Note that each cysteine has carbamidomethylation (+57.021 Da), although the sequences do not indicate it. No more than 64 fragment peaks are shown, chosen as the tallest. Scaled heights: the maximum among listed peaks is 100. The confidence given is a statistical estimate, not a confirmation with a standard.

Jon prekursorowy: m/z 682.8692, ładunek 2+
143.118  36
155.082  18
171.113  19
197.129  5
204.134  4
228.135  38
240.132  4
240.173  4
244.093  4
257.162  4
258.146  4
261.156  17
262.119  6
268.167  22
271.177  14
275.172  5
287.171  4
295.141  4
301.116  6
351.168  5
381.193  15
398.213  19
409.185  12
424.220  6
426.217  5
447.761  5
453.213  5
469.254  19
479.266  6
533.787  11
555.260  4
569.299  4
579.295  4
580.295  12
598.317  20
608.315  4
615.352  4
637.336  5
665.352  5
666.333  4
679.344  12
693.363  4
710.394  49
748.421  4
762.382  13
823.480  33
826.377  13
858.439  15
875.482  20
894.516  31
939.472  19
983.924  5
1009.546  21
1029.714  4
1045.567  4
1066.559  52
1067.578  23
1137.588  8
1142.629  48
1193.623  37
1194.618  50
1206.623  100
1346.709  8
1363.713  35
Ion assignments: {"y2": 261.16, "y3": 398.21, "y4": 469.25, "y6": 710.39, "y7": 823.48, "y8": 894.52, "y8^2": 447.76, "y9": 1009.55, "y10": 1066.56, "y10^2": 533.79, "y11": 1137.59, "y11^2": 569.30, "y12": 1194.62, "b2": 171.11, "b3": 228.14, "y3-NH3": 381.19, "y5-NH3": 580.30, "y6-NH3": 693.36, "b6-H2O": 453.21, "b8-H2O": 637.34, "a2": 143.12, "internal AGD": 244.09, "internal GAGD": 301.12}
Sequences that fit:
1) GLGAGDALLQAHNK: 99%
Modified residues: none
Error: +2.2 ppm
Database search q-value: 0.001
Source protein: Aminopeptidase W07G4.4 (LOC113506144, A0A7E5WVD4)
Position in protein: 434-447
Neutral mass: 1363.724 Da
Residues whose order the peaks leave open: G1-L2, L9-Q10, N13-K14

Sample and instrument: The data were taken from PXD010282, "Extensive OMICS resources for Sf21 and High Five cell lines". The study's record names Spodoptera frugiperda and Trichoplusia ni. Experimental condition: strain: High Five; material: cells; extract: tryptic peptides, high pH reversed-phase prefractionated; method: MaxQuant Andromeda peak list, HCD FTMS. Cleaved with trypsin. Fragment peaks have been charge-reduced to 1+ wherever their charge could be determined.